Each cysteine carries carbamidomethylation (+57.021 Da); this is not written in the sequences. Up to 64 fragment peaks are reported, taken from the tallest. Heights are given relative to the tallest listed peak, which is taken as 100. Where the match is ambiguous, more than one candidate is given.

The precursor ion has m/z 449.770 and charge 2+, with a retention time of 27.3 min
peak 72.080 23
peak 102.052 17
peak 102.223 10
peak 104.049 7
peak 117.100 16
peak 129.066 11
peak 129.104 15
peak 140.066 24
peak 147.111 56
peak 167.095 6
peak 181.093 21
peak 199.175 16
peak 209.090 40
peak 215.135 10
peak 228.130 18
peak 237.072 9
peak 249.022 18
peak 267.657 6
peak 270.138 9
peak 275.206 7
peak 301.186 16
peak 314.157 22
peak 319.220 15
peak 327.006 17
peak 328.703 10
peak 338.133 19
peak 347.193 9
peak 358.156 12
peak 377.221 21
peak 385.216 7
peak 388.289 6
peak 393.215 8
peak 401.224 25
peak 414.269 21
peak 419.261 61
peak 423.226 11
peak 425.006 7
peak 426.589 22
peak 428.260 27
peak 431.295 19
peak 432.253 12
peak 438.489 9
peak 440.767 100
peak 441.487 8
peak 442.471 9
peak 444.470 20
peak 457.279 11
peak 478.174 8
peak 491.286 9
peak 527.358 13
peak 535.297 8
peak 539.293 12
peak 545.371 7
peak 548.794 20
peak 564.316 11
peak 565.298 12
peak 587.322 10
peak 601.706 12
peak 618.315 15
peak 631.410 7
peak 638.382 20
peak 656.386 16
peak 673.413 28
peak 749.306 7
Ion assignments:
147.111 y1
431.295 y3
673.413 y5
301.186 y2-NH3
414.269 y3-NH3
527.358 y4-NH3
656.386 y5-NH3
328.703 y5-NH3++
209.090 b2-NH3
338.133 b3-NH3
440.767 p-H2O++
Candidates:
1) QPEILK(carb)K (probable, 85%)
Modifications: carbamylation on K6
Monoisotopic mass: 897.5284 Da
Bonds covered: 3 of 6
Precursor neutral mass: 897.525 Da
Residues whose order the peaks leave open: Q1-P2, E3-I4, L5-K6

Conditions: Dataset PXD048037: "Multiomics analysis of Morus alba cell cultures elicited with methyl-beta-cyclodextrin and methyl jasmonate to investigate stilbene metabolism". The sample material stems from Morus alba. The enzyme used for digestion was trypsin. For these measurements the instrument was 6550 iFunnel Q-TOF LC/MS and fragmentation was done by CID.